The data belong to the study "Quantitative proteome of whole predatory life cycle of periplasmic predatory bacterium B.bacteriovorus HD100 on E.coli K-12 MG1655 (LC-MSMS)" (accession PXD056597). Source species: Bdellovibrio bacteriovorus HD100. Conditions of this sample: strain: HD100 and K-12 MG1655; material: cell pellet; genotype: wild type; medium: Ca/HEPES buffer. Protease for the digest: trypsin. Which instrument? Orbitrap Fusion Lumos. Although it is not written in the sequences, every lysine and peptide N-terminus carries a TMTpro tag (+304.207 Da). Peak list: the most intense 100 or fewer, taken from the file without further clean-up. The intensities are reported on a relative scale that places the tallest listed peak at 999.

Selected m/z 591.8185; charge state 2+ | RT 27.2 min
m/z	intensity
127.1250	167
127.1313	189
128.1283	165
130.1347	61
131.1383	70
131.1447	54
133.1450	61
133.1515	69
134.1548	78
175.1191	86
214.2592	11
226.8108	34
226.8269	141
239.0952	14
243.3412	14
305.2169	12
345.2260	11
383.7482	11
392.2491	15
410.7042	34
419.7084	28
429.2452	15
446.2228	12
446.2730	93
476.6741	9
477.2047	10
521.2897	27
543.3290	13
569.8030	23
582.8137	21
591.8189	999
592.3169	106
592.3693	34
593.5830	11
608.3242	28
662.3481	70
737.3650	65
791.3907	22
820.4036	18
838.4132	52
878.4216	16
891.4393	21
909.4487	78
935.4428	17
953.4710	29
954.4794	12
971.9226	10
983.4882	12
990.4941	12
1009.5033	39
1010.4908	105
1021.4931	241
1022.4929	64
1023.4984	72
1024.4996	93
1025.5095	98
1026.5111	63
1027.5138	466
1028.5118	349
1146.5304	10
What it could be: {"SESETAVR": "99%"}
Modifications: only the fixed ones | Elemental formula: C42[13C]7H84N12[15N]2O19 | Bonds covered: 7 of 7 | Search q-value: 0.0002 | Species: Bdellovibrio bacteriovorus | Measured neutral mass: 1181.622 Da
Peak assignments: 591.8189: p(2+) | 127.1313: reporter ion | 127.1250: reporter ion | 128.1283: reporter ion | 592.3169: p(2+) iso1 | 446.2730: y4 | 175.1191: y1 | 134.1548: reporter ion | 909.4487: b6 | 131.1383: reporter ion | 662.3481: y6 | 133.1515: reporter ion | 737.3650: b4 | 133.1450: reporter ion | 130.1347: reporter ion | 131.1447: reporter ion | 838.4132: b5 | 608.3242: b3 | 521.2897: b2 | 791.3907: y7 | 891.4393: b6-H2O | 582.8137: p-H2O(2+) | 820.4036: b5-H2O | 392.2491: b1 | 429.2452: y4-NH3 | 305.2169: intact tag | 345.2260: y3